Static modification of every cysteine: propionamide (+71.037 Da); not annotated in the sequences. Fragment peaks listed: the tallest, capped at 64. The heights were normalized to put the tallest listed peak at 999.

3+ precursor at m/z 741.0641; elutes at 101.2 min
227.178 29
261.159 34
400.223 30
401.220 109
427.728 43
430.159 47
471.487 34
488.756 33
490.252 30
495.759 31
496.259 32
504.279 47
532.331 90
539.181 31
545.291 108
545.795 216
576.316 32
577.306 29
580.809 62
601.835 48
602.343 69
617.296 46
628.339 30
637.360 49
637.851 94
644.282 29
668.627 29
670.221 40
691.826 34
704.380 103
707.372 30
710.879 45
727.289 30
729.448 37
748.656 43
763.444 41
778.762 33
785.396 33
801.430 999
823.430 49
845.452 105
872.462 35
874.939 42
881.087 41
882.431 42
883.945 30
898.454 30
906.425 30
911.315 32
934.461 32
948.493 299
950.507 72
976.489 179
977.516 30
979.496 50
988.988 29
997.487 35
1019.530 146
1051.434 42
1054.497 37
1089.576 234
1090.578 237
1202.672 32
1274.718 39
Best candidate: SPIHPDVVMLIAFPGDILMR, 90%
Mods: none; Formula: C102H165N25O26S2; Calculated mass: 2220.1799 Da; Explained intensity: 59%; Cleavages seen: 8 of 19; Taxon: Homo sapiens; Precursor neutral mass: 2220.170 Da; Order not shown by the fragments: S1-V8, G15-D16, I17-R20
Labelled peaks: 532.33 = y4; 704.38 = y6; 801.43 = y7; 401.22 = y7++; 948.49 = y8; 1019.53 = y9; 845.45 = b8; 976.49 = b9; 488.76 = b9++; 1089.58 = b10; 545.29 = b10++; 1202.67 = b11; 601.84 = b11++; 637.36 = b12++; 710.88 = b13++; 628.34 = b12-H2O++; 227.18 = internal LI; 1090.58 = b10 isotope

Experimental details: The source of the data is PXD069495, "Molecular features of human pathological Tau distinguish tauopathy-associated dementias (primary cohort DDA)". Species of origin: Homo sapiens. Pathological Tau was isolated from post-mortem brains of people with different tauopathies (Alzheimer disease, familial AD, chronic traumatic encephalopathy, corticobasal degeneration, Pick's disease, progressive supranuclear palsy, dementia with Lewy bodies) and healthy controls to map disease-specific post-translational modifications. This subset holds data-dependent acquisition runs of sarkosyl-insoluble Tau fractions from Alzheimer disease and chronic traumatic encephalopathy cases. Recorded for this sample: material: cerebral cortex; clinical group: Alzheimer disease; extract: sarkosyl-insoluble fraction. The enzyme used for digestion was trypsin. Recorded on timsTOF Pro.